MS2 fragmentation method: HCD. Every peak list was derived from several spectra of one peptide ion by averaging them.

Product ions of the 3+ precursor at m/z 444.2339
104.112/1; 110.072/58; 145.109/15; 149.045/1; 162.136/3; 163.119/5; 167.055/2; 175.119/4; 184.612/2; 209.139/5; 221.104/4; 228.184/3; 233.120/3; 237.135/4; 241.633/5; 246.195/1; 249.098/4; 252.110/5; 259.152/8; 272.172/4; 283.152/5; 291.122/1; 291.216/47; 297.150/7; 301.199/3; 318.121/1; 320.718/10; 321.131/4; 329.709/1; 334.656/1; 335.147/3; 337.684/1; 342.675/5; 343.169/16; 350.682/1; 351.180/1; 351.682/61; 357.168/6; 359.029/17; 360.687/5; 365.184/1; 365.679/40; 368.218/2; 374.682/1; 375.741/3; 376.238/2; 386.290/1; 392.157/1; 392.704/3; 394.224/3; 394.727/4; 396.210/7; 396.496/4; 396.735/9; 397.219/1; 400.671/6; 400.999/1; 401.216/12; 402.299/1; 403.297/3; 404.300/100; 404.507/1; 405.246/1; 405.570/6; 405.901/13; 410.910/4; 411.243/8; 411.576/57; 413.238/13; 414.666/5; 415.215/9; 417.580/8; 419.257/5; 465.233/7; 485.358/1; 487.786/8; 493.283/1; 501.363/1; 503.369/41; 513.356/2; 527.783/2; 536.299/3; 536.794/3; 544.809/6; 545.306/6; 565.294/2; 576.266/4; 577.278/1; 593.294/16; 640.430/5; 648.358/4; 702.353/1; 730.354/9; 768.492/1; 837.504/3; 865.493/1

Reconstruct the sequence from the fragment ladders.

Taking the precursor at m/z 444.2339 with its charge of 3+, we get a neutral mass of 1329.680 Da.

y ions in order from the C-terminus, measured from water plus a proton (19.018):
y1 291.216: +272.198 = K(+144.10)
y2 404.300: +113.084 = L/I
y3 503.369: +99.069 = V
y4 640.430: +137.061 = H
y5 768.492: +128.062 = Q
From the end of the y ladder to the whole peptide (MH+): 562.20 = a stretch that the mass alone does not identify

b series | from N-terminus | start H+ (1.007):
b1 259.152: +258.145 = N with the terminal +144.10
b2 396.210: +137.058 = H

Joining the ladders at b 396.210 and y 768.492: 166.99 = S(+79.97)

The assignment is (+144.10)-NHS(+79.97)QHVLK(+144.10), and calculation gives its mass as 1329.680 Da. Caveat: nothing in these steps tells L from I.

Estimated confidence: 99%
Peak identities: {"404.300": "y(2)", "110.072": "H immonium", "411.576": "precursor-H3PO4+++", "291.216": "y(1)", "503.369": "y(3)", "365.679": "b(5)-H3PO4++", "593.294": "b(4)-H3PO4", "145.109": "intact tag", "320.718": "y(4)++", "415.215": "b(6)-H3PO4++", "730.354": "b(5)-H3PO4", "259.152": "b(1)", "487.786": "y(7)-H3PO4++", "396.210": "b(2)", "465.233": "b(3)-H3PO4", "297.150": "b(4)-H3PO4++", "414.666": "b(5)++", "640.430": "y(4)", "209.139": "int(HV-CO)", "419.257": "y(6)-H3PO4++", "237.135": "int(HV)", "233.120": "b(3)-H3PO4++", "837.504": "y(6)-H3PO4", "368.218": "a(2)", "376.238": "y(5)-NH3++", "485.358": "y(3)-H2O", "397.219": "b(2) isotope", "768.492": "y(5)", "386.290": "y(2)-H2O"}